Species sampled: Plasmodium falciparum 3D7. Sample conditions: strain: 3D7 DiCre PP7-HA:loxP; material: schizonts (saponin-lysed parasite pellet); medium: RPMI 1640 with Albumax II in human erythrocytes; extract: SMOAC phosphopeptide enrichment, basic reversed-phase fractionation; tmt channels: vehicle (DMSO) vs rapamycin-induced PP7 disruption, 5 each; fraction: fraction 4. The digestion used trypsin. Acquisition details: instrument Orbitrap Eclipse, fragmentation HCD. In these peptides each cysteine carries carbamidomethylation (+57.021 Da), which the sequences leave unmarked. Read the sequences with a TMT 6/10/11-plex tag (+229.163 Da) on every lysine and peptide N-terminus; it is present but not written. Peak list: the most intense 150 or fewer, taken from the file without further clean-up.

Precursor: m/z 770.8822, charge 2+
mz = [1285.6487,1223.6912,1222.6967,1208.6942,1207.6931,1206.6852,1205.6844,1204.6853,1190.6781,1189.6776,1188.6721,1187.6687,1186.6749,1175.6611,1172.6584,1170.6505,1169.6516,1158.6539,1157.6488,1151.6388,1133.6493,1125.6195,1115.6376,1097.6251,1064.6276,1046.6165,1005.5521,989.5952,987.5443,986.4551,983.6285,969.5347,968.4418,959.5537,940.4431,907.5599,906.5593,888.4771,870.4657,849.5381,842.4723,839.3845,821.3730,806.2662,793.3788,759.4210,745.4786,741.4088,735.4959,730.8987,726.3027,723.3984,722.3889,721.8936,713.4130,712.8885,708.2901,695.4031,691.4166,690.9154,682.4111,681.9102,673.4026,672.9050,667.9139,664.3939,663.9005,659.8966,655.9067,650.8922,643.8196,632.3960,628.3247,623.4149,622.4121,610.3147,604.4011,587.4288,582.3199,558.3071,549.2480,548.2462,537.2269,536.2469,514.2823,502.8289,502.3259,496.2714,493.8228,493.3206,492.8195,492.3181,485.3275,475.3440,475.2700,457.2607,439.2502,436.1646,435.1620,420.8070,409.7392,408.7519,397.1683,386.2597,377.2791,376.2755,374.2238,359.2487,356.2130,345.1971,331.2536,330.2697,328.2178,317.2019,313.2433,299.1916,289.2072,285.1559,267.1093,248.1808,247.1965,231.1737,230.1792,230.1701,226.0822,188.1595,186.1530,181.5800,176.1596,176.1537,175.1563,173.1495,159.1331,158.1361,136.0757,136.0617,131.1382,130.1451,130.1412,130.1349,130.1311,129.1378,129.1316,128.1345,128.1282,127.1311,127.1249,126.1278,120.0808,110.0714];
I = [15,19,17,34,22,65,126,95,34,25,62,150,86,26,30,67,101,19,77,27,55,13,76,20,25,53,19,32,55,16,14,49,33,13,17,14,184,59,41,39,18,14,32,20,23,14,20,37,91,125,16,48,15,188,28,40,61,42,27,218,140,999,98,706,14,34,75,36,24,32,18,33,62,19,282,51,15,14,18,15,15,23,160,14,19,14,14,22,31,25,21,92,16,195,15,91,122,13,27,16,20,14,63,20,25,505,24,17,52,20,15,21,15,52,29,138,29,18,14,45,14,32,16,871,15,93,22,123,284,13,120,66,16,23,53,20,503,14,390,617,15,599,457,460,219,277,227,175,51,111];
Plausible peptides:
#1 S[Phospho]GT[Phospho]GNIFVK: confident
Molecular formula: C57[13C]8H109N13[15N]2O23P2 | Error: -0.4 ppm | Matched intensity: 51% | Cleavages seen: 7 of 8 | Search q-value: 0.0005 | Order not shown by the fragments: G2-T3
Ion assignments:
120.0808	imm(F)
126.1278	reporter
127.1249	reporter
127.1311	reporter
128.1282	reporter
128.1345	reporter
129.1316	reporter
129.1378	reporter
130.1311	reporter
130.1349	reporter
130.1412	reporter
130.1451	reporter
131.1382	reporter
230.1701	intact tag
231.1737	intact tag M+1
285.1559	GNI internal
356.2130	b2-H3PO4
359.2487	y1-NH3
376.2755	y1
377.2791	y1 M+1
397.1683	b1
475.3440	y2
537.2269	b3-H3PO4
604.4011	y3-H2O
622.4121	y3
623.4149	y3 M+1
708.2901	b5-H3PO4
721.8936	precursor-H3PO4^2
722.3889	precursor-H3PO4^2 M+1
735.4959	y4
806.2662	b5
821.3730	b6-H3PO4
849.5381	y5
906.5593	y6
907.5599	y6 M+1
968.4418	b7-H3PO4
989.5952	y7-H3PO4
1046.6165	y8-H3PO4